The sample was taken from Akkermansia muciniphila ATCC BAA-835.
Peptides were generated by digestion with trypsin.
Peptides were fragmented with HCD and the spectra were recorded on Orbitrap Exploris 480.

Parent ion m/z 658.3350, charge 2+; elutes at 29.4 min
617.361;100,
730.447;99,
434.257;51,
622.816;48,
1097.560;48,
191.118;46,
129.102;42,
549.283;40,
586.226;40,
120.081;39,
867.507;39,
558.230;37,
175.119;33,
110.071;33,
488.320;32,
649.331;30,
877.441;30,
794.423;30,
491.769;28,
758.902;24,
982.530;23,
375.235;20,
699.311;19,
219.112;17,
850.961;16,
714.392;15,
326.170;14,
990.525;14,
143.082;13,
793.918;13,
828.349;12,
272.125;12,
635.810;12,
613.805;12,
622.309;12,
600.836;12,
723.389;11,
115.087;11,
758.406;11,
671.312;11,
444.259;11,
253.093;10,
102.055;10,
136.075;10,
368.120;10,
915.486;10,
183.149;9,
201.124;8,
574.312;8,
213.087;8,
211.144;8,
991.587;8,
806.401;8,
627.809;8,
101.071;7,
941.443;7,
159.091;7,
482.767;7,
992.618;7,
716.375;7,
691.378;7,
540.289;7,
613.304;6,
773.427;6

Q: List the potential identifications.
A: AFDDHIELSLR
Assignment confidence: near certain, 99%

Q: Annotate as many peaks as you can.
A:
  617.36 y(5)
  730.45 y(6)
  434.26 y(7)^2
  622.82 y(10)^2
  1097.56 y(9)
  191.12 a(2)
  549.28 y(9)^2
  586.23 b(5)
  120.08 imm(F)
  867.51 y(7)
  558.23 a(5)
  175.12 y(1)
  110.07 imm(H)
  488.32 y(4)
  649.33 precursor-H2O^2
  491.77 y(8)^2
  982.53 y(8)
  375.24 y(3)
  699.31 b(6)
  219.11 b(2)
  828.35 b(7)
  671.31 a(6)
  253.09 int. DH
  102.06 imm(E)
  368.12 int. DDH
  201.12 int. LS
  941.44 b(8)
  482.77 y(8)-H2O^2

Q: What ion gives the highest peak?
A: The ion at m/z 617.361 is y(5), corresponding to the last 5 residues (ELSLR), charge 1+.

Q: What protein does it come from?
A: Ribosomal RNA small subunit methyltransferase H (rsmH, B2UPL0), residues 96 to 106.